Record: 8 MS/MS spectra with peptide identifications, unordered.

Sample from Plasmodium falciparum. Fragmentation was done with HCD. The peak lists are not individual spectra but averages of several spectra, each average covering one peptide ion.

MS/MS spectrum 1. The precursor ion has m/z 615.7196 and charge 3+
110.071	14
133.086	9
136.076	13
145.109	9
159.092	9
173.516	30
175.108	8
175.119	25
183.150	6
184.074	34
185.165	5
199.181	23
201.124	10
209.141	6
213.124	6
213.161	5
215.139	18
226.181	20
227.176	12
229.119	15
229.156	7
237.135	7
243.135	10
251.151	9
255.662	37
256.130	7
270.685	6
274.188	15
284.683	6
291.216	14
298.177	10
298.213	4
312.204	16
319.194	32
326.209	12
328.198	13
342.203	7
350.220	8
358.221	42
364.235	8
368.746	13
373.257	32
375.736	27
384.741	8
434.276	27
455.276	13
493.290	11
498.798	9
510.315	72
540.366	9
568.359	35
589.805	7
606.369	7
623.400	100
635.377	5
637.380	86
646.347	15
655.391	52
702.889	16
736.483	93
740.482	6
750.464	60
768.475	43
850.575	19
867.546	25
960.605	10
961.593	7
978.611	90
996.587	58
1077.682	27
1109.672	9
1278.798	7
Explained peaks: y1 +R 175.119, y2 +V 274.188, y3 +V 373.257, y4 +H 510.315, y4++ 255.662, y5 +L 623.400, y5++ 312.204, y6 +I 736.483, y6++ 368.746, y8 +EI 978.611, y9 +V 1077.682, b2 +[iTRAQ4plex]-VN 358.221, b3 +P 455.276, b4 +L 568.359, b5 +S 655.391, b6 +L 768.475, b7 +V 867.546, b8 +E 996.587, b9 +I 1109.672, y4-NH3 493.290, y5-NH3 606.369, y8-H2O 960.605, y8-NH3 961.593, b5-H2O 637.380, b6-H2O 750.464, a4 540.366, a6 740.482, int. LV-CO 185.165, int. II-CO 199.181, int. LS 201.124, int. HV-CO 209.141, int. LV 213.161, int. EI-CO 215.139, int. II 227.176, int. VE 229.119, int. HV 237.135, int. EI 243.135, int. LH 251.151, int. PLS 298.177, int. LVE 342.203, int. LHV 350.220, int. ILH 364.235, imm(H) 110.071, intact tag 145.109
Sequence: [iTRAQ4plex]-VNPLSLVEIILHVVR
Match probability: 99%
Mods: an iTRAQ 4-plex tag on the N-terminus
Formula: C83[13C]3H149N22[15N]O21
Order not shown by the fragments: V1-N2

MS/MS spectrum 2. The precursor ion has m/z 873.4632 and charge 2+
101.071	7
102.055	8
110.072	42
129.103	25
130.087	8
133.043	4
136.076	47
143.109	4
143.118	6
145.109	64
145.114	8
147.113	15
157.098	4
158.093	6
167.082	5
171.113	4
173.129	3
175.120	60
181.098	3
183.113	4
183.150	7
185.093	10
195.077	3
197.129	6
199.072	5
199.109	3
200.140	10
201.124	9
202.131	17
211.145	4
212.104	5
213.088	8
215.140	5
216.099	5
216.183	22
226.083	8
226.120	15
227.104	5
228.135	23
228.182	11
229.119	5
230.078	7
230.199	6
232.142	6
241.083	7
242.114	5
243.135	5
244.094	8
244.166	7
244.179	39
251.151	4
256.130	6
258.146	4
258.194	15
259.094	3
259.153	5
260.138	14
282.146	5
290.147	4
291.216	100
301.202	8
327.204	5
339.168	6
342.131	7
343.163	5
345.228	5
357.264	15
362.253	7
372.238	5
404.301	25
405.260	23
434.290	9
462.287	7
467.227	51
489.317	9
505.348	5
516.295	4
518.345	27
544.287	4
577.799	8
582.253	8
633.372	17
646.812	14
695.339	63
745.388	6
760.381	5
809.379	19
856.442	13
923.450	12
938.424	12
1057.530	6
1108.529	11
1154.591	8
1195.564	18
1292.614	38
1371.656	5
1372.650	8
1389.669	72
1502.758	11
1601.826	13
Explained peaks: y1 +R 175.120, y3 +YE 467.227, y4 +D 582.253, y5 +I 695.339, y6 +N 809.379, y7 +E 938.424, y9 +GI 1108.529, y10 +S 1195.564, y11 +P 1292.614, y11++ 646.812, y12 +P 1389.669, y13 +L 1502.758, b1 +[iTRAQ4plex]-V 244.179, b2 +L 357.264, y1-NH3 158.093, y12-H2O 1371.656, y12-NH3 1372.650, a1 216.183, int. PSG 242.114, int. SGI 258.146, int. PPS 282.146, int. PPSG 339.168, int. NID 343.163, imm(E) 102.055, imm(Y) 136.076, intact tag 145.109
Sequence: [iTRAQ4plex]-VLPPSGIENIDYER
Match probability: 99%
Mods: an iTRAQ 4-plex tag on the N-terminus
Formula: C75[13C]3H124N19[15N]O25
Order not shown by the fragments: G6-I7, Y12-E13

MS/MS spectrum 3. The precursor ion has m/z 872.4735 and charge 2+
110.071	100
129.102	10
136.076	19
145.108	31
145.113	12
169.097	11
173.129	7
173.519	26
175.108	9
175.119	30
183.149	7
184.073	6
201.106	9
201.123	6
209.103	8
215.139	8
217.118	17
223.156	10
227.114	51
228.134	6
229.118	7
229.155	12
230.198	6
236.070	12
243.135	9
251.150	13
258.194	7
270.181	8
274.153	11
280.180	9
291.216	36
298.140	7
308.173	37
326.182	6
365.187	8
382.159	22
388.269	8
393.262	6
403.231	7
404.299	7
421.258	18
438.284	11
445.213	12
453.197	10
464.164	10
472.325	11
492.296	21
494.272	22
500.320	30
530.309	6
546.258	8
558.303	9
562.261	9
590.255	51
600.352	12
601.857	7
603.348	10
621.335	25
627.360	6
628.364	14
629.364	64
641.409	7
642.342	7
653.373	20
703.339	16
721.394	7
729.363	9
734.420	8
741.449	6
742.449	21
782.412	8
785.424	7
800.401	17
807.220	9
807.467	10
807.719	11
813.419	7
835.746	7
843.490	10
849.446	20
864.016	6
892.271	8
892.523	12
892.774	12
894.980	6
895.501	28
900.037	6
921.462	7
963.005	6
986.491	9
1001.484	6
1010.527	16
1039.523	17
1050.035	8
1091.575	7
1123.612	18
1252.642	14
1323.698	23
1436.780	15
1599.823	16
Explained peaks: y1 +R 175.119, y3 +LD 403.231, y5 +HL 653.373, y6 +E 782.412, y7 +L 895.501, y8 +D 1010.527, y9 +L 1123.612, y10 +E 1252.642, y11 +A 1323.698, y12 +I 1436.780, b1 +[iTRAQ4plex]-Y 308.173, b2 +I 421.258, b3 +A 492.296, b4 +E 621.335, b5 +L 734.420, b6 +D 849.446, b8 +LE 1091.575, b12++ 785.424, a1 280.180, a2 393.262, imm(H) 110.071, imm(Y) 136.076, intact tag 145.108
Sequence: [iTRAQ4plex]-YIAELDLEHLLDR
Match probability: 99%
Mods: an iTRAQ 4-plex tag on the N-terminus
Formula: C76[13C]3H126N19[15N]O24
Order not shown by the fragments: H9-L10, L11-D12

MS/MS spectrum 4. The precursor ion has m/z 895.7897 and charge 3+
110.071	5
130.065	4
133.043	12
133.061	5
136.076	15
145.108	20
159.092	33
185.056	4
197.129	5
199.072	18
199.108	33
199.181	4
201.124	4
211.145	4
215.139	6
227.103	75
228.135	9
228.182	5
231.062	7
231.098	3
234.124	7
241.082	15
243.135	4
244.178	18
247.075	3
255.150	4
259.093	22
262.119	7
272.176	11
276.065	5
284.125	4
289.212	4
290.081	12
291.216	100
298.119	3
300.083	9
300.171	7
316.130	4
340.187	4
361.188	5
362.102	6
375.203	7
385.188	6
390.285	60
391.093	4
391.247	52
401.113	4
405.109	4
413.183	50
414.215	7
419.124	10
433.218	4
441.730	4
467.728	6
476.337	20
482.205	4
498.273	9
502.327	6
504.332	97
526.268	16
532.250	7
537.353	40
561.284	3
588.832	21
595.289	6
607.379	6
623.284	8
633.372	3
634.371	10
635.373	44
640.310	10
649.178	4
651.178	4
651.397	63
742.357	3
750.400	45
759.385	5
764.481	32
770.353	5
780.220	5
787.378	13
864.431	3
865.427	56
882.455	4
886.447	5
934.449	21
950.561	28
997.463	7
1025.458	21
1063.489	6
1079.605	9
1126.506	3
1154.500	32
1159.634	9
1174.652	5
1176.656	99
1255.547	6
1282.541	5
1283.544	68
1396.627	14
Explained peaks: y1 +K[iTRAQ4plex] 291.216, y2 +V 390.285, y3 +F 537.353, y4 +N 651.397, y5 +L 764.481, y6 +W 950.561, y7 +E 1079.605, y8 +P 1176.656, y8++ 588.832, b1 +[iTRAQ4plex]-V 244.178, b2 +F 391.247, b3 +I 504.332, b4 +M 635.373, b5 +D 750.400, b6 +D 865.427, b7 +C[Carbamidomethyl] 1025.458, b8 +E 1154.500, b9 +E 1283.544, b10 +I 1396.627, y4-NH3 634.371, y8-NH3 1159.634, a3 476.337, a4 607.379, a7 997.463, a8 1126.506, a9 1255.547, int. PE-CO 199.108, int. IP 211.145, int. EI-CO 215.139, int. PE 227.103, int. LN 228.135, int. DD 231.062, int. EE-CO 231.098, int. NF-CO 234.124, int. EE-H2O 241.082, int. EI 243.135, int. MD 247.075, int. EE 259.093, int. NF 262.119, int. WL-CO 272.176, int. DC[Carbamidomethyl] 276.065, int. C[Carbamidomethyl]E 290.081, int. EW-H2O 298.119, int. WL 300.171, int. EW 316.130, int. IPE 340.187, int. NFV 361.188, int. MDD 362.102, int. LNF 375.203, int. DDC[Carbamidomethyl] 391.093, int. C[Carbamidomethyl]EE-H2O 401.113, int. DC[Carbamidomethyl]E 405.109, int. PEW 413.183, int. WLN 414.215, int. C[Carbamidomethyl]EE 419.124, int. IPEW 526.268, int. WLNF 561.284, int. PEWLN 640.310, int. PEWLNF 787.378, imm(C(cam)) 133.043, imm(W) 159.092, intact tag 145.108
Sequence: [iTRAQ4plex]-VFIMDDC[Carbamidomethyl]EEIIPEWLNFVK[iTRAQ4plex]
Match probability: 99%
Mods: an iTRAQ 4-plex tag on the N-terminus, carbamidomethylation on C7 and an iTRAQ 4-plex tag on K19
Formula: C119[13C]6H189N25[15N]2O34S2
Order not shown by the fragments: none

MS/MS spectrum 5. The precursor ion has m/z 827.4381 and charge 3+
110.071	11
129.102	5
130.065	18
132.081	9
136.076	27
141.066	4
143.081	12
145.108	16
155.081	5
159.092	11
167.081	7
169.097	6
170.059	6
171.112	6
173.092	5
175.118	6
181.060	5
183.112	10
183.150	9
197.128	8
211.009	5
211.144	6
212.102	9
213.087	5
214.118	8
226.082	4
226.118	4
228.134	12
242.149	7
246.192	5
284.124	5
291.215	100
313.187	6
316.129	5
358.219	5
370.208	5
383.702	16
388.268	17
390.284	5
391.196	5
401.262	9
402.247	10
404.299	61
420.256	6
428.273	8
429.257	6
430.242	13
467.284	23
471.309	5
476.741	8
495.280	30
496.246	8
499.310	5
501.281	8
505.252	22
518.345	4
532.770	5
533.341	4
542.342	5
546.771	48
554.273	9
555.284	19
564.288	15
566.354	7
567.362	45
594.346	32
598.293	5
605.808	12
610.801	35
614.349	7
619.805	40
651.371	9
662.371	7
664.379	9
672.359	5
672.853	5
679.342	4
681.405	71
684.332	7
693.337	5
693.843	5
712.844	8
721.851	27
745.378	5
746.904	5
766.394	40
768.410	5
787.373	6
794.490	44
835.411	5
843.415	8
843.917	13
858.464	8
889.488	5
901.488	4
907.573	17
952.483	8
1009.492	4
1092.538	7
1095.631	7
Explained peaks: y1 +K[iTRAQ4plex] 291.215, y2 +I 404.299, y3 +Y 567.362, y4 +N 681.405, y5 +I 794.490, y6 +I 907.573, y8 +GM 1095.631, b2 +[iTRAQ4plex]-VN 358.219, b3 +H 495.280, b4 +V 594.346, b5 +G 651.371, b6 +D 766.394, b6++ 383.702, b7 +W 952.483, b7++ 476.741, b8 +G 1009.492, b8++ 505.252, b10++ +TQ 619.805, b11++ +F 693.337, b12++ +G 721.851, b13++ +M 787.373, b14++ +I 843.917, y4-NH3 664.379, b8-H2O++ 496.246, b9-H2O 1092.538, b9-H2O++ 546.771, b10-H2O++ 610.801, b11-H2O++ 684.332, b12-H2O++ 712.844, a3 467.284, a4 566.354, int. IN 228.134, int. INY 391.196, imm(H) 110.071, imm(Y) 136.076, imm(W) 159.092, intact tag 145.108, b11++ M+1 693.843
Sequence: [iTRAQ4plex]-VNHVGDWGTQFGMIINYIK[iTRAQ4plex]
Match probability: 99%
Mods: an iTRAQ 4-plex tag on the N-terminus and an iTRAQ 4-plex tag on K19
Formula: C109[13C]6H174N28[15N]2O29S
Order not shown by the fragments: V1-N2, T9-Q10

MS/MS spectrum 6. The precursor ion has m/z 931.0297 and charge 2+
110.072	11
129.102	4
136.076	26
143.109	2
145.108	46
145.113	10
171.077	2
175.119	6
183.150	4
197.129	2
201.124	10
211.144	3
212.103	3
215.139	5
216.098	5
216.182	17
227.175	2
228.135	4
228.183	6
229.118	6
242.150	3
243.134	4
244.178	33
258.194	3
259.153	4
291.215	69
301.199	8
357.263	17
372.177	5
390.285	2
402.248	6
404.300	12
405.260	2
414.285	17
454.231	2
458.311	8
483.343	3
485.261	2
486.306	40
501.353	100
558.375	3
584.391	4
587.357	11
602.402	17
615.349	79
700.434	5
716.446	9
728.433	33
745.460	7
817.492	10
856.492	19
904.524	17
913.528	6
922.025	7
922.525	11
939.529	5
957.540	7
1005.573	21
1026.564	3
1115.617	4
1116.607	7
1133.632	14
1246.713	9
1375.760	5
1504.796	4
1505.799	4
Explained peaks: y1 +K[iTRAQ4plex] 291.215, y2 +L 404.300, y3 +P 501.353, y4 +T 602.402, y5 +N 716.446, y6 +T 817.492, y7 +S 904.524, y8 +T 1005.573, y9 +Q 1133.632, y10 +L 1246.713, y11 +E 1375.760, y12 +E 1504.796, b1 +[iTRAQ4plex]-V 244.178, b2 +L 357.263, b3 +E 486.306, b4 +E 615.349, b5 +L 728.433, b6 +Q 856.492, b7 +T 957.540, y3-H2O 483.343, y4-H2O 584.391, y9-H2O 1115.617, y9-NH3 1116.607, b7-H2O 939.529, b8-H2O 1026.564, a1 216.182, a3 458.311, a4 587.357, a5 700.434, prec-H2O++ 922.025, prec-NH3++ 922.525, int. PL-CO 183.150, int. PL 211.144, int. LE-CO 215.139, int. TN 216.098, int. LQ 242.150, int. LE 243.134, int. LEE 372.177, int. LEEL 485.261, intact tag 145.108, y12 M+1 1505.799
Sequence: [iTRAQ4plex]-VLEELQTSTNTPLK[iTRAQ4plex]
Match probability: 99%
Mods: an iTRAQ 4-plex tag on the N-terminus and an iTRAQ 4-plex tag on K14
Formula: C76[13C]6H141N19[15N]2O27
Order not shown by the fragments: none

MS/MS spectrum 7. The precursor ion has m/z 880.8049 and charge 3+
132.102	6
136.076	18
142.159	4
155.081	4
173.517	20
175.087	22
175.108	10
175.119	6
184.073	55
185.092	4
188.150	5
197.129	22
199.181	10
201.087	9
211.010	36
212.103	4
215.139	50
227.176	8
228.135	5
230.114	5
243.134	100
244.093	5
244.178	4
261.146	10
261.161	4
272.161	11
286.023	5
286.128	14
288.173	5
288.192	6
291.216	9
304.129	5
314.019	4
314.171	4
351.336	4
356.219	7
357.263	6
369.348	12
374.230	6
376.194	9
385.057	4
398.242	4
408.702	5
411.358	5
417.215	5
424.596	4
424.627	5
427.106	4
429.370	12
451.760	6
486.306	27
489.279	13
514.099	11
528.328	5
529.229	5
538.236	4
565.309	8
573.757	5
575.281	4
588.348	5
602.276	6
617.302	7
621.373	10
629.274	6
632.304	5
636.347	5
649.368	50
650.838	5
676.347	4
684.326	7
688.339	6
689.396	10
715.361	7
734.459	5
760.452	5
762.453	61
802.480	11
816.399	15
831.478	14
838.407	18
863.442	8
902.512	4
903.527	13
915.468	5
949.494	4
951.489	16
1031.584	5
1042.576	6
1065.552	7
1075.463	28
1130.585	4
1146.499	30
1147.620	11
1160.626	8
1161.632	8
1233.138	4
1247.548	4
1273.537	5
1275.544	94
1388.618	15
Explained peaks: y1 +R 175.119, y3 +NS 376.194, y4 +L 489.279, y5 +V 588.348, y6 +T 689.396, y7 +I 802.480, y8 +T 903.527, y9 +Q 1031.584, y10 +E 1160.626, b4 565.309, b5 +A 636.347, b7 +SD 838.407, b8 +L 951.489, b10-H2O 1147.620, imm(Y) 136.076, y10 M+1 1161.632
Sequence: [iTRAQ4plex]-YSGLASDLLTW[Oxidation]IEQTITVLNSR
Match probability: 90%
Mods: an iTRAQ 4-plex tag on the N-terminus and oxidation on W11
Formula: C115[13C]3H190N29[15N]O38
Order not shown by the fragments: Y1-L4, S6-D7, L9-I12, N20-S21

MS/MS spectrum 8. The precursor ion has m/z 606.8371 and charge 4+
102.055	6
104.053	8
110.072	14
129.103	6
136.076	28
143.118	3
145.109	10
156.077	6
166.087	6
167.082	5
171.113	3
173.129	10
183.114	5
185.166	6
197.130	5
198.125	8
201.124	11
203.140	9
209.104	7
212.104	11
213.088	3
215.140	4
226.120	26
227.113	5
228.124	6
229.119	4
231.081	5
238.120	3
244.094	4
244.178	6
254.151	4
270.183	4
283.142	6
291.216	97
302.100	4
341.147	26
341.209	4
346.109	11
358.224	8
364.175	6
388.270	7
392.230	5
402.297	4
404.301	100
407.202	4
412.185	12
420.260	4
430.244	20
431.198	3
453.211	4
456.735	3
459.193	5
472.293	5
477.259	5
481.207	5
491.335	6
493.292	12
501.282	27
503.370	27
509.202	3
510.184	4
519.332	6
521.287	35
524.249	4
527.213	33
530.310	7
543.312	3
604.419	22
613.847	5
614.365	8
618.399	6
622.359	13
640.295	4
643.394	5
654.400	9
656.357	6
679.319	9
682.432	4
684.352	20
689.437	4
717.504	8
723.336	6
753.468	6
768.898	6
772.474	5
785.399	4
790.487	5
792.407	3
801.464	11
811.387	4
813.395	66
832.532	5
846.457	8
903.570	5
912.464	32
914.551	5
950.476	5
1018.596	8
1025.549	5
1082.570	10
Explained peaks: y1 +K[iTRAQ4plex] 291.216, y2 +I 404.301, y3 +V 503.370, y4 +T 604.419, y5 +L 717.504, y6 +D 832.532, y7 +A 903.570, y8 +D 1018.596, y10++ +PQ 622.359, b1 +[iTRAQ4plex]-V 244.178, b2 +N 358.224, b3 +Y 521.287, b4 +Y 684.352, b5 +E 813.395, b6 +V 912.464, b7 +L 1025.549, b8 +G 1082.570, y10-NH3++ 613.847, a3 493.292, a4 656.357, a5 785.399, int. LG-CO 143.118, int. LG 171.113, int. TV-CO 173.129, int. TV-H2O 183.114, int. VP 197.130, int. PQ-CO 198.125, int. TV 201.124, int. LT 215.140, int. PQ 226.120, int. EV 229.119, int. QD 244.094, int. GVP 254.151, int. VLG 270.183, int. DAD 302.100, int. PQD 341.147, int. PQDA 412.185, int. PQDAD 527.213, int. PQDADL 640.295, imm(E) 102.055, imm(Y) 136.076, intact tag 145.109
Sequence: [iTRAQ4plex]-VNYYEVLGVPQDADLTVIK[iTRAQ4plex]
Match probability: 99%
Mods: an iTRAQ 4-plex tag on the N-terminus and an iTRAQ 4-plex tag on K19
Formula: C106[13C]6H178N24[15N]2O33
Order not shown by the fragments: P10-Q11